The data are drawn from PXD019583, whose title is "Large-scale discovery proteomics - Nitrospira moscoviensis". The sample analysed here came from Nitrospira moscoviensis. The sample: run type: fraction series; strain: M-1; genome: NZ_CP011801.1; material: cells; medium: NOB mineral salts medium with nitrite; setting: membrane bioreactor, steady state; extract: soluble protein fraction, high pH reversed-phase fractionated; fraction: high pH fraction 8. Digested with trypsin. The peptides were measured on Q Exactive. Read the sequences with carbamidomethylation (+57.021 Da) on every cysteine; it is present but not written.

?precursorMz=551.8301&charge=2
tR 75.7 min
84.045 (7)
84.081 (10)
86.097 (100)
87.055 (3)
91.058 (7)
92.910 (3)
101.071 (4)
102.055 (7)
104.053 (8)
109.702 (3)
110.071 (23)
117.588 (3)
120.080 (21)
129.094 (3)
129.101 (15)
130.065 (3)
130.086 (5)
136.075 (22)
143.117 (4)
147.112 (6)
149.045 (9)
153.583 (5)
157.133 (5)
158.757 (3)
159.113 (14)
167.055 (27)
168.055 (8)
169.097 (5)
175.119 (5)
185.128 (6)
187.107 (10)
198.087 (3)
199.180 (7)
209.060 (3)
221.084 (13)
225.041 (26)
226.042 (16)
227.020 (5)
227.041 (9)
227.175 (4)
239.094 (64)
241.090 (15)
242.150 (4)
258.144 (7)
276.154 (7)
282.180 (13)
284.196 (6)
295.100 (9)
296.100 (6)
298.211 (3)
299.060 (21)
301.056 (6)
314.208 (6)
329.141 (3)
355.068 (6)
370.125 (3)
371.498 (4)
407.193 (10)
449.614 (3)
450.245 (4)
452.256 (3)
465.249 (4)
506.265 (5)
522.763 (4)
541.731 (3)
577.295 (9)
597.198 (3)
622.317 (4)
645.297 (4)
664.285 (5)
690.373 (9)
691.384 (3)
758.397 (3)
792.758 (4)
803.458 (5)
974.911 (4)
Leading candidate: VSLLLAVMEK - 99%
Modifications: none | Formula: C50H91N11O14S | Theoretical neutral mass: 1101.6468 Da | Precursor mass error: -1.0 ppm | Matched intensity: 38% | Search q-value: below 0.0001 | From protein: DNA repair protein RadA (radA, A0A0K2GBC9) | Protein positions: 331-340 | Taxon: Nitrospira moscoviensis | Order taken from the database: V1-S2
Assigned peaks: 84.045 imm(E-H2O) | 84.081 imm(K-NH3) | 86.097 imm(L/I) | 102.055 imm(E) | 104.053 imm(M) | 129.101 y1-H2O | 130.086 y1-NH3 | 147.112 y1 | 159.113 a2 | 169.097 b2-H2O | 187.107 b2 | 258.144 y2-H2O | 276.154 y2 | 282.180 b3-H2O | 284.196 internal-LAV | 298.211 internal-LLA | 314.208 internal-SLL | 407.193 y3 | 506.265 y4 | 577.295 y5 | 690.373 y6 | 803.458 y7